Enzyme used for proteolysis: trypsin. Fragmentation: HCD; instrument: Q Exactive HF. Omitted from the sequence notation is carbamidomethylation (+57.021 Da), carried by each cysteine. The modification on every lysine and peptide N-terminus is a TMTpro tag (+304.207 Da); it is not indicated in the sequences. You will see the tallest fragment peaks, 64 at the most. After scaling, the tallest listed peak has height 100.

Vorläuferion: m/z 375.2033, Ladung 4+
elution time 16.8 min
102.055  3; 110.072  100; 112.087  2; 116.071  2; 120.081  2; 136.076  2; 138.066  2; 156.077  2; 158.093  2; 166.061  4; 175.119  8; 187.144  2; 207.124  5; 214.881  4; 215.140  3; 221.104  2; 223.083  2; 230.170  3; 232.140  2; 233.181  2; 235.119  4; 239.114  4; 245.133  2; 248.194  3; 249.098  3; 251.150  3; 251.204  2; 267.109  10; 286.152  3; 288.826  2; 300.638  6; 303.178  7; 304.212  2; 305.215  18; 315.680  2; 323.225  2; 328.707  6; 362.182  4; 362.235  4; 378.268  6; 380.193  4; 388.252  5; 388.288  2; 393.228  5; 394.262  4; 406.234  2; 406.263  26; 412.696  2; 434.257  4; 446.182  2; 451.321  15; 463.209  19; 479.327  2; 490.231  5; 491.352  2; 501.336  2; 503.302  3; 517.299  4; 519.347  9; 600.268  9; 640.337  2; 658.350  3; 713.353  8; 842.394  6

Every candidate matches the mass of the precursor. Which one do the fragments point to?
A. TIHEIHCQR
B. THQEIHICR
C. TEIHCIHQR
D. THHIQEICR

A (TIHEIHCQR). Matched b and y ions: 12 for A, 2 for B, 5 for C and 2 for D.

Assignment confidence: almost certain, 99%
Peak labels:
m/z 110.07: Imm-H
m/z 406.26: b1
m/z 463.21: y3
m/z 305.22: whole tag
m/z 267.11: int HE
m/z 600.27: y4
m/z 519.35: b2
m/z 175.12: y1
m/z 713.35: y5
m/z 303.18: y2
m/z 328.71: b3++
m/z 300.64: y4++
m/z 842.39: y6
m/z 378.27: a1
m/z 490.23: y7++
m/z 393.23: b4++
m/z 239.11: int HE-CO
m/z 380.19: int IHE
m/z 362.18: int IHE-H2O
m/z 249.10: int HE-H2O
m/z 102.06: Imm-E
m/z 286.15: y2-NH3
m/z 251.15: int IH
m/z 446.18: y3-NH3
m/z 412.70: y6-H2O++
m/z 491.35: a2
m/z 112.09: Imm-R-NH3
m/z 158.09: y1-NH3
m/z 501.34: b2-H2O